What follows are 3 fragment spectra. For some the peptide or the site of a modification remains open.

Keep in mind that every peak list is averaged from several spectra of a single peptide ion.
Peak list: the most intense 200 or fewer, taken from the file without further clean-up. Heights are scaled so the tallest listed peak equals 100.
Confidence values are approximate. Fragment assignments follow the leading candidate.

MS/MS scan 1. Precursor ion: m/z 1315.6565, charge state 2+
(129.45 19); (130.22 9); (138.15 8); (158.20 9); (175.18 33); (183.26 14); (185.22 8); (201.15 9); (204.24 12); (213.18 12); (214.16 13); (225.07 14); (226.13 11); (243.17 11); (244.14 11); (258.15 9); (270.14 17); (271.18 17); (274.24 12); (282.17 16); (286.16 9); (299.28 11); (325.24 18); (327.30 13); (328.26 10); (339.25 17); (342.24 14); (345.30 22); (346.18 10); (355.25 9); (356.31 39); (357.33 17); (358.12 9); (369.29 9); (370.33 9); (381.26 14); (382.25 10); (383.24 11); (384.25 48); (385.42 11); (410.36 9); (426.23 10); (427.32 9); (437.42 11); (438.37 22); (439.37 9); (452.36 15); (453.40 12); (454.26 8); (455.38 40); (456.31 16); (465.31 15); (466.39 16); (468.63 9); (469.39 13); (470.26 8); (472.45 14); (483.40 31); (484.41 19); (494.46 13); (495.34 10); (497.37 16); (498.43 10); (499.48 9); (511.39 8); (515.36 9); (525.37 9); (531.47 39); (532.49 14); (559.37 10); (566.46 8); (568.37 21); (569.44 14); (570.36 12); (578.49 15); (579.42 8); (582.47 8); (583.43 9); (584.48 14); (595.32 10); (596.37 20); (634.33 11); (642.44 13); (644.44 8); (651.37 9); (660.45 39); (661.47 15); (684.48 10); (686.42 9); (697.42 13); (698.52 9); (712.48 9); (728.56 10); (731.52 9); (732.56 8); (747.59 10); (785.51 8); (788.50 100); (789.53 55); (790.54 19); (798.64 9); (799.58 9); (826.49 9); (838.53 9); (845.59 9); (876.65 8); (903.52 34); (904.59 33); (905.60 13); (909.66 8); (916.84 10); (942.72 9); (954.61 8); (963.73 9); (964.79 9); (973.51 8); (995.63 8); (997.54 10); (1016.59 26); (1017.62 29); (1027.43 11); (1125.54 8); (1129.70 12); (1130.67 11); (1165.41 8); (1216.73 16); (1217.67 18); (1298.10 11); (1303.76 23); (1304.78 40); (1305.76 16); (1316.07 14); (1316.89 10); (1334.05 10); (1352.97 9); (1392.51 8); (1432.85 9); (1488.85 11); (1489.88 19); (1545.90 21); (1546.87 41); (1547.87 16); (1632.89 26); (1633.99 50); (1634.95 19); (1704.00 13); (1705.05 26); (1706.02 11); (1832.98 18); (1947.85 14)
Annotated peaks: 158.20 y1-NH3, 175.18 y1, 214.16 b3, 243.17 a4, 271.18 b4, 274.24 y2, 327.30 y3-H2O, 345.30 y3, 356.31 a5, 384.25 b5, 385.42 b5+i, 455.38 a6, 465.31 b6-H2O, 483.40 b6, 531.47 y4, 532.49 y4+i, 578.49 b7-H2O, 596.37 b7, 642.44 y5-H2O, 660.45 y5, 661.47 y5+i, 731.52 y6, 788.50 y7, 789.53 y7+i, 798.64 b9, 903.52 y8, 909.66 b10-NH3, 997.54 b11, 1016.59 y9, 1129.70 y10, 1216.73 y11, 1303.76 y12, 1432.85 y13, 1489.88 y14, 1546.87 y15, 1547.87 y15+i, 1633.99 y16, 1634.95 y16+i, 1705.05 y17, 1706.02 y17+i, 1832.98 y18, 1947.85 y19
Peptide: GGVGLVLSDQASGGQ[Deamidated]SSLLDGAEWAVR
Chance of being right: 90%
Other possibilities: GGVGLVLSDQ[Deamidated]ASGGQSSLLDGAEWAVR (confidence 10%)
The fragments leave the site open.
Intensity explained: 43%; Residues whose order the peaks leave open: G1-V3

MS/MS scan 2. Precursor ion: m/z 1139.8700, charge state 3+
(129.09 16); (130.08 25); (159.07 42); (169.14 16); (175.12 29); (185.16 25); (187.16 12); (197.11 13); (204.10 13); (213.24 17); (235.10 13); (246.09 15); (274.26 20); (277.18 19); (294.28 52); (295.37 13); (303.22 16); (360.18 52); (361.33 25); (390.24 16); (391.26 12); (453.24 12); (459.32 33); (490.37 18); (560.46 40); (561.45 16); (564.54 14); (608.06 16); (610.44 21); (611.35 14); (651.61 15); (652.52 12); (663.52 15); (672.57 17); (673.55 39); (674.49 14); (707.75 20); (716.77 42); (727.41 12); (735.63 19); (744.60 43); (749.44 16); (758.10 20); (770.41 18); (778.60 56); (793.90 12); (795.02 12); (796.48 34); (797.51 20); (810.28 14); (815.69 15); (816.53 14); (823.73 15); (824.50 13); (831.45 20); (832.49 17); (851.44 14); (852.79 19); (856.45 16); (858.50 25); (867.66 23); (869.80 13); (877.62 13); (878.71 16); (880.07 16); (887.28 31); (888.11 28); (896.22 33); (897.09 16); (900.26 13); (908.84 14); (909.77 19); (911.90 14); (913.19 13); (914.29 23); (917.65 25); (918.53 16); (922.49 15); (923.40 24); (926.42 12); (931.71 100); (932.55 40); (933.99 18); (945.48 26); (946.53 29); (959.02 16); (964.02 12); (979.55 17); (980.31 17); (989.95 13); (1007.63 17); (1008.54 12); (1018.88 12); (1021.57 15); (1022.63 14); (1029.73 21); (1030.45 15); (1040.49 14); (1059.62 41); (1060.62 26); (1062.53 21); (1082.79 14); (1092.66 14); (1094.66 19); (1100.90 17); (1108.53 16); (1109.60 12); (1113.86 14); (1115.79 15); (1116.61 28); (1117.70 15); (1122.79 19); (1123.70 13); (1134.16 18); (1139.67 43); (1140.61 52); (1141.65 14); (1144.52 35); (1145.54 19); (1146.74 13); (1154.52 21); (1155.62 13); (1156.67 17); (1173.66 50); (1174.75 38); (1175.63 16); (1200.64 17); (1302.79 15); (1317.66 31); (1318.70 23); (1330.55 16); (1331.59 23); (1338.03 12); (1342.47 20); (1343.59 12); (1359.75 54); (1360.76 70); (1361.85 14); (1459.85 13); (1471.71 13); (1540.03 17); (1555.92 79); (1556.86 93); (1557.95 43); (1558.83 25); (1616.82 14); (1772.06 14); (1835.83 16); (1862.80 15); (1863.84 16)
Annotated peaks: 159.07 Imm-W, 175.12 y1, 277.18 b2-NH3, 294.28 b2, 303.22 y2, 360.18 y3, 459.32 y4, 560.46 y5, 561.45 y5+i, 673.55 y6, 674.49 y6+i, 716.77 b13²⁺, 744.60 y7, 778.60 y14²⁺, 831.45 y8, 896.22 b17²⁺, 931.71 b18²⁺, 945.48 y9, 979.55 b10-H2O, 1059.62 y10, 1060.62 y10+i, 1134.16 precursor-H2O³⁺, 1144.52 b11, 1145.54 b11+i, 1156.67 y11-NH3, 1173.66 y11, 1174.75 y11+i, 1330.55 b12, 1359.75 y12, 1555.92 y14, 1556.86 y14+i, 1862.80 b18, 1863.84 b18+i
Peptide: HRPSSGSNSSFWTTN[Deamidated]SGAPVWNNNSALTVGQR
Chance of being right: 60%
Other possibilities: HRPSSGSN[Deamidated]SSFWTTNSGAPVWNNNSALTVGQR (confidence 35%)
The fragments leave the site open.
Source protein: Catalase isozyme 1 (CAT1, P18122)

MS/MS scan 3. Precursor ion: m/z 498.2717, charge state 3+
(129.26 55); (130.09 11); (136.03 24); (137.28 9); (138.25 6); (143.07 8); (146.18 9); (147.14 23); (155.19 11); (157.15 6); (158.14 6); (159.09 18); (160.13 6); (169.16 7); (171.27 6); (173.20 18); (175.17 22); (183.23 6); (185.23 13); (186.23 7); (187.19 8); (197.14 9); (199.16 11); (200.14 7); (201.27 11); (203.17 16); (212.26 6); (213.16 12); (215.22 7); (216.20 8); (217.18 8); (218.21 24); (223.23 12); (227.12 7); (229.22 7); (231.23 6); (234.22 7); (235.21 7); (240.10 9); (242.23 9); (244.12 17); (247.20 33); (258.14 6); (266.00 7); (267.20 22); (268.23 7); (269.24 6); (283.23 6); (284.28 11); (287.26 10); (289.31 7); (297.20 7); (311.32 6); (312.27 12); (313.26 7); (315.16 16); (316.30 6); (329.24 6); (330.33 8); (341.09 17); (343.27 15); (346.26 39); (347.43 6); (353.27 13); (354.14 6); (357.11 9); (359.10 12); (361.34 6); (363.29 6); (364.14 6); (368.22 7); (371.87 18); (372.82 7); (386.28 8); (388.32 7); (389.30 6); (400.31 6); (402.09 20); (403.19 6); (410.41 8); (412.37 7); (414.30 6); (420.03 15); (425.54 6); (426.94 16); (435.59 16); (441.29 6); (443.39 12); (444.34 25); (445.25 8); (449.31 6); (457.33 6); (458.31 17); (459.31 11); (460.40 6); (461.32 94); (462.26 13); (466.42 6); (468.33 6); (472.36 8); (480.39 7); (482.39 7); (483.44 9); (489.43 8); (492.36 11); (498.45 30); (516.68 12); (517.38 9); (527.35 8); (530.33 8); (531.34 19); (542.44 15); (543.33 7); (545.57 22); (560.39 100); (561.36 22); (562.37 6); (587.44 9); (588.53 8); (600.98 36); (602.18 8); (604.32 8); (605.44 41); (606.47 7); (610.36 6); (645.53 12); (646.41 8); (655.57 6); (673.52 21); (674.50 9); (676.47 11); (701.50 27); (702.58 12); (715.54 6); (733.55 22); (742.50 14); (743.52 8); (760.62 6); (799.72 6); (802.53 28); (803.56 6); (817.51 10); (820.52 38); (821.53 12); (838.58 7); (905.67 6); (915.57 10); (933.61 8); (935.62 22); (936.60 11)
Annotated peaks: 129.26 y1-H2O, 147.14 y1, 218.21 y2, 242.23 b2, 289.31 y3, 343.27 b3, 346.26 y4, 441.29 b4-NH3, 444.34 y5-NH3, 445.25 y5-NH3+i, 458.31 b4, 461.32 y5, 462.26 y5+i, 560.39 y6, 561.36 y6+i, 587.44 b5-H2O, 605.44 b5, 606.47 b5+i, 673.52 y7, 674.50 y7+i, 676.47 b6, 733.55 b7, 802.53 b8-H2O, 803.56 b8-H2O+i, 817.51 y9, 820.52 b8, 821.53 b8+i, 933.61 b9
Peptide: KLTDFAGSIVN[Deamidated]GAAK
Chance of being right: 99%
Intensity explained: 35%; Residues whose order the peaks leave open: K1-L2

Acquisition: Sample source (organism): Zea mays. Tandem mass spectra were obtained by HCD. The fragment scans are low resolution (about ±0.5 m/z).